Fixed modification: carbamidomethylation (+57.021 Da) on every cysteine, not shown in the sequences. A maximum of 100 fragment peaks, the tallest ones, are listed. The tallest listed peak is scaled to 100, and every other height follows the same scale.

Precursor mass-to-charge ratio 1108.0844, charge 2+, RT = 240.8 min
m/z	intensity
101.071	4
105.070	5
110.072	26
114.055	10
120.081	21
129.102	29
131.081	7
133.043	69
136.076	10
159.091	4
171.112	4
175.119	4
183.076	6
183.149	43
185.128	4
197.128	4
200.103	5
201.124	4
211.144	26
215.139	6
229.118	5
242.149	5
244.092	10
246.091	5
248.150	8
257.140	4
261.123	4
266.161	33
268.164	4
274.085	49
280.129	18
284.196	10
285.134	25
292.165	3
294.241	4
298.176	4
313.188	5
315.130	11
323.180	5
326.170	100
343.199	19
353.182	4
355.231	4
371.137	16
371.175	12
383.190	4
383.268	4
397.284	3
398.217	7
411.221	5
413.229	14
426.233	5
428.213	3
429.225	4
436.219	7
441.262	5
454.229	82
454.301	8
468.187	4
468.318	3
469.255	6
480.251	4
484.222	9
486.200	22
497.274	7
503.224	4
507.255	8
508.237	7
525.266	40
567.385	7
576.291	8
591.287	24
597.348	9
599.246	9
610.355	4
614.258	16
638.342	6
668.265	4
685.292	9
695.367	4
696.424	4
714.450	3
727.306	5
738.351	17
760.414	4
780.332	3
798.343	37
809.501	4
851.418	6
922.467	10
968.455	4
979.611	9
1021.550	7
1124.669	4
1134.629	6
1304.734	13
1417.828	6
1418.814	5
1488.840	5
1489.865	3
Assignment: [+42.0106]-ACPLDQAIGLLVAIFHKYSG - confident, 99%
Elemental formula: C102H159N25O28S
Theoretical neutral mass: 2214.1507 Da
Mass error: +1.6 ppm
Taxon: Homo sapiens
Precursor neutral mass: 2214.154 Da
Stretches of unproven order: A13-I14, K17-G20
Fragment annotation:
101.071 → imm(Q)
110.072 → imm(H)
114.055 → b1+
120.081 → imm(F)
133.043 → imm(C(cam))
136.076 → imm(Y)
242.149 → internal-AIG
246.091 → a2+
274.085 → b2+
284.196 → internal-IGL
313.188 → internal-QAI
315.130 → internal-DQA
326.170 → internal-PLD
355.231 → internal-AIGL
371.137 → b3+
371.175 → internal-CPL
383.268 → internal-GLLV
398.217 → internal-IFH
413.229 → internal-FHK
428.213 → internal-LDQA
429.225 → internal-HKY
436.219 → y4-H2O+
454.229 → y4+
469.255 → internal-AIFH
484.222 → b4+
486.200 → internal-CPLD
525.266 → internal-PLDQA
576.291 → internal-FHKY
591.287 → y5+
599.246 → b5+
727.306 → b6+
738.351 → y6+
780.332 → b7-H2O+
798.343 → b7+
922.467 → y8+
968.455 → b9+
1021.550 → y9+
1134.629 → y10+
1304.734 → y12+
1417.828 → y13+
1488.840 → y14+

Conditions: Sample organism: Homo sapiens. The sample: material: peripheral blood mononuclear cells; treatment: inflammatory stimulation plus dexamethasone; extract: cytoplasmic proteins. Precursor fragmentation: HCD.